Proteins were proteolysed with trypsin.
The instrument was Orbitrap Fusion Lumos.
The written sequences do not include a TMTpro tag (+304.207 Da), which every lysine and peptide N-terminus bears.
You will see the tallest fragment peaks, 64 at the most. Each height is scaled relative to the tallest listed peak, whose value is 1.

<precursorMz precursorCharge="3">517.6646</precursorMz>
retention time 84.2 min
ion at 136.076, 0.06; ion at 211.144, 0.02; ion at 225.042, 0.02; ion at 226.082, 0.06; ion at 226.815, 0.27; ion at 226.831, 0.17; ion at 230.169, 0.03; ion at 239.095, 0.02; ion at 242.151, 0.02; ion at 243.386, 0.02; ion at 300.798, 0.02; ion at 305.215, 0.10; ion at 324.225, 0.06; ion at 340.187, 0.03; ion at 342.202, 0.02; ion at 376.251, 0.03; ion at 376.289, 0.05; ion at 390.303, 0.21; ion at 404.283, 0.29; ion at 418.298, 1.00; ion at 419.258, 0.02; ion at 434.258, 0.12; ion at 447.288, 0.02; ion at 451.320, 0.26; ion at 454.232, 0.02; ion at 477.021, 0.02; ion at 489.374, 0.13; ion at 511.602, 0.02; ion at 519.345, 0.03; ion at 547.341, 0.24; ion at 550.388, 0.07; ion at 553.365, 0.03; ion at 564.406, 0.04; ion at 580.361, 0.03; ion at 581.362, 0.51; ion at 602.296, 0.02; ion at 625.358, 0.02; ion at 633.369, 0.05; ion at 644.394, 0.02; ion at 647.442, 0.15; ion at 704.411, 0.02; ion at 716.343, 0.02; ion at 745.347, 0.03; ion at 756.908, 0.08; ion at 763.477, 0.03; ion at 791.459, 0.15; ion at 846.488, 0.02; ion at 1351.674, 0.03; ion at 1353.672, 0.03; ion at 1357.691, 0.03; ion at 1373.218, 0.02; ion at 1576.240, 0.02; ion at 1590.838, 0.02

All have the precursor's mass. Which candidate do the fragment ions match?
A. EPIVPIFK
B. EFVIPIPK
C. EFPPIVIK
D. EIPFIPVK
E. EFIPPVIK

Candidate D, EIPFIPVK.

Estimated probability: 0.99
Fragment assignments:
ion	m/z
y1	451.320
y2	550.388
y3	647.442
y3++	324.225
b1	434.258
b2	547.341
b3	644.394
b4	791.459
a2	519.345
cleaved tag	305.215